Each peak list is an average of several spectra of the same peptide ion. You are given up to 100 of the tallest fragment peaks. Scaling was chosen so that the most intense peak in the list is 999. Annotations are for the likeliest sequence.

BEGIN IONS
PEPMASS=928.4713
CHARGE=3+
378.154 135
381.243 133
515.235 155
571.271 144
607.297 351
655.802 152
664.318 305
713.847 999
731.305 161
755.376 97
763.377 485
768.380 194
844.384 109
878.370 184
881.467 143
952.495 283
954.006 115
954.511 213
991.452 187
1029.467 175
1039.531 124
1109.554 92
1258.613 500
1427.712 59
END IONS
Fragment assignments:
m/z 378.154: y4
m/z 381.243: int(PGLI)
m/z 571.271: b5
m/z 731.305: b6
m/z 844.384: b7
m/z 878.370: y10
m/z 991.452: y11
m/z 1029.467: b9
m/z 1258.613: y14
Sequence: NLSQQC[Carbamidomethyl]LNALANVVPGLIGGSADLASSN
Confidence: very likely, 90%
Next best: none close
PTMs: carbamidomethylation on C6; Elemental formula: C116H195N35O42S; Source protein: Transketolase, chloroplastic (Q7SIC9); Species: Zea mays

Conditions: The sample is from Zea mays. Fragmented using CID.